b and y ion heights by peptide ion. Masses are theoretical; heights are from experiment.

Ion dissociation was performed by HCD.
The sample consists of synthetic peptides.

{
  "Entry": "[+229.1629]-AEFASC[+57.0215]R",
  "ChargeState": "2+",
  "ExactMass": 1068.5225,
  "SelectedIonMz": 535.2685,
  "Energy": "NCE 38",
  "data": [[175.119, 100, "y1"], [301.207, 22, "b1"], [335.150, 6, "y2"], [422.182, 7, "y3"], [430.250, 46, "b2"], [493.219, 13, "y4"], [577.318, 47, "b3"], [640.287, 41, "y5"], [648.355, 71, "b4"], [735.387, 50, "b5"], [769.330, 24, "y6"]]
}

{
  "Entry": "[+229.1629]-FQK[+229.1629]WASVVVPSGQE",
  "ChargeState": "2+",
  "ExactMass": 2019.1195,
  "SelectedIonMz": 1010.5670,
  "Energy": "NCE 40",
  "data": [[148.060, 2, "y1"], [276.119, 6, "y2"], [333.140, 4, "y3"], [377.239, 9, "b1"], [420.173, 4, "y4"], [505.297, 9, "b2"], [517.225, 30, "y5"], [616.294, 4, "y6"], [653.390, 100, "b7^2+"], [702.924, 49, "b8^2+"], [752.458, 6, "b9^2+"], [862.555, 19, "b3"], [1048.634, 13, "b4"], [1119.672, 19, "b5"], [1206.703, 26, "b6"], [1305.772, 11, "b7"], [1404.840, 8, "b8"]]
}

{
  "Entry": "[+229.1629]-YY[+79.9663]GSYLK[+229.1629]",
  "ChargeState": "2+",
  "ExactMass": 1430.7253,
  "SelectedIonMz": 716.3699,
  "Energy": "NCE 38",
  "data": [[376.276, 100, "y1"], [393.234, 53, "b1"], [489.360, 40, "y2"], [636.263, 26, "b2"], [652.423, 24, "y3"], [693.285, 12, "b3"], [739.455, 10, "y4"], [780.317, 15, "b4"], [796.477, 31, "y5"], [943.380, 23, "b5"], [1039.506, 22, "y6"], [1056.464, 24, "b6"]]
}

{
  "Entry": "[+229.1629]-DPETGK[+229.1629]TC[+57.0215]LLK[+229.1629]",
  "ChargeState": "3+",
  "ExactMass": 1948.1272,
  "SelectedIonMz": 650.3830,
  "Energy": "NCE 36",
  "data": [[345.197, 70, "b1"], [376.276, 20, "y1"], [489.360, 10, "y2"], [543.813, 8, "b6^2+"], [571.292, 7, "b3"], [594.337, 5, "b7^2+"], [602.444, 5, "y3"], [610.894, 3, "y6^2+"], [639.404, 7, "y7^2+"], [672.340, 2, "b4"], [674.353, 7, "b8^2+"], [689.928, 14, "y8^2+"], [729.362, 2, "b5"], [730.895, 8, "b9^2+"], [754.450, 3, "y9^2+"], [762.474, 8, "y4"], [787.437, 9, "b10^2+"], [802.976, 100, "y10^2+"], [863.522, 9, "y5"]]
}

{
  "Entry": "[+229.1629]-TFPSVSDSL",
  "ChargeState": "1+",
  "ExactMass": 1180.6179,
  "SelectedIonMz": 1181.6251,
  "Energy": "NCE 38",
  "data": [[219.134, 4, "y2"], [331.218, 100, "b1"], [478.286, 70, "b2"], [575.339, 4, "b3"], [662.371, 30, "b4"], [704.346, 4, "y7"], [761.440, 7, "b5"], [848.472, 4, "b6"], [851.415, 1, "y8"], [963.498, 13, "b7"], [1050.531, 2, "b8"]]
}

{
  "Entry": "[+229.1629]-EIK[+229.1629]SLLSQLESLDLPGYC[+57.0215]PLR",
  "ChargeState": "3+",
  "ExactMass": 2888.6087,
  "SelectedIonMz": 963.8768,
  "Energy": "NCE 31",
  "data": [[175.119, 5, "y1"], [359.213, 4, "b1"], [385.256, 8, "y3"], [415.281, 4, "b3^2+"], [431.716, 7, "y7^2+"], [458.797, 4, "b4^2+"], [472.297, 1, "b2"], [488.258, 3, "y8^2+"], [515.339, 21, "b5^2+"], [545.286, 5, "y4"], [571.881, 25, "b6^2+"], [615.397, 16, "b7^2+"], [679.426, 47, "b8^2+"], [708.350, 1, "y5"], [735.968, 49, "b9^2+"], [765.371, 7, "y6"], [800.490, 67, "b10^2+"], [844.006, 44, "b11^2+"], [862.424, 86, "y7"], [900.548, 16, "b12^2+"], [958.061, 100, "b13^2+"], [975.508, 51, "y8"], [1014.603, 49, "b14^2+"], [1029.671, 4, "b5"], [1063.130, 3, "b15^2+"], [1090.535, 33, "y9"], [1142.755, 5, "b6"], [1173.172, 3, "b17^2+"], [1203.619, 11, "y10"], [1209.667, 3, "y19^2+"], [1229.787, 4, "b7"], [1253.187, 3, "b18^2+"], [1266.209, 3, "y20^2+"], [1290.651, 29, "y11"], [1358.256, 1, "b20^2+"], [1419.694, 25, "y12"], [1470.930, 1, "b9"], [1532.778, 10, "y13"], [1660.836, 3, "y14"], [1747.868, 5, "y15"]]
}

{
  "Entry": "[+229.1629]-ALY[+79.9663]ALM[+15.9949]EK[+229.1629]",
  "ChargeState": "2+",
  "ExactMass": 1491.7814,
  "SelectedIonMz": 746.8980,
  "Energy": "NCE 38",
  "data": [[301.207, 100, "b1"], [376.276, 63, "y1"], [414.291, 53, "b2"], [505.318, 38, "y2"], [657.321, 42, "b3"], [728.358, 42, "b4"], [765.438, 5, "y4"], [836.475, 5, "y5"], [841.442, 36, "b5"], [988.478, 3, "b6"], [1079.505, 3, "y6"], [1117.520, 4, "b7"]]
}

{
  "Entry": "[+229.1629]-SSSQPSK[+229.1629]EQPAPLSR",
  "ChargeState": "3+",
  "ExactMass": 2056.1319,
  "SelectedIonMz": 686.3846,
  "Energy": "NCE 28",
  "data": [[175.119, 48, "y1"], [404.234, 11, "b2"], [472.288, 15, "y4"], [543.325, 15, "y5"], [580.837, 30, "b7^2+"], [619.325, 35, "b4"], [640.378, 36, "y6"], [645.359, 62, "b8^2+"], [709.388, 100, "b9^2+"], [719.914, 40, "y11^2+"], [757.914, 11, "b10^2+"], [768.436, 24, "y7"], [793.433, 61, "b11^2+"], [827.460, 12, "y13^2+"], [898.501, 23, "b13^2+"], [942.017, 30, "b14^2+"]]
}